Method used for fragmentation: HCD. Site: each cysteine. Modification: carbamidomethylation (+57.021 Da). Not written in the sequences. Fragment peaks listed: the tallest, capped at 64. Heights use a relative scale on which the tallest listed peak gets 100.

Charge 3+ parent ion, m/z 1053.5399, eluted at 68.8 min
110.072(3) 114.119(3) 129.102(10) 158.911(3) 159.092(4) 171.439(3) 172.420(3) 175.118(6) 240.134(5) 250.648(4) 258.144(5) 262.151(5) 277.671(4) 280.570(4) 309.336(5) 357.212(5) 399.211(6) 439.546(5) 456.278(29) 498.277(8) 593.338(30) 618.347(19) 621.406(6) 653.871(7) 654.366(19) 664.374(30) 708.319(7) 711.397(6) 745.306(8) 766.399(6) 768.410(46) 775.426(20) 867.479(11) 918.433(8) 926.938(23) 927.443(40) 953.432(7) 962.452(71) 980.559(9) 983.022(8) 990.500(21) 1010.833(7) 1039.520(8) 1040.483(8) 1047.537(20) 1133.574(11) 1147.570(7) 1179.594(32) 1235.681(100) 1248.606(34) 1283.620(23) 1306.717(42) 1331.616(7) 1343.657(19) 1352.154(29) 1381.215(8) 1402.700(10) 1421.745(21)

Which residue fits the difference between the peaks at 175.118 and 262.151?
The observed gap, 87.033, agrees with the residue mass of serine (S), 87.032.

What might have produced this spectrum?
KEVVHATEGLDWEDKDAPGTLVGNVVHSR
Confidence in the match: high

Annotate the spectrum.
- imm H, 110.072
- imm W, 159.092
- y1, 175.118
- b2-H2O, 240.134
- b2, 258.144
- y2, 262.151
- b3, 357.212
- y3, 399.211
- b4, 456.278
- y4, 498.277
- b5, 593.338
- y12++, 618.347
- y13++, 653.871
- b6, 664.374
- y7, 768.410
- y15++, 775.426
- y8, 867.479
- b16-NH3++, 918.433
- b16++, 926.938
- b16++ M+1, 927.443
- b17++, 962.452
- y9, 980.559
- y18++, 990.500
- y28+++, 1010.833
- precursor-H2O+++, 1047.537
- b11, 1179.594
- y12, 1235.681
- y24++, 1283.620
- y13, 1306.717
- y25-NH3++, 1343.657
- y25++, 1352.154
- y14, 1421.745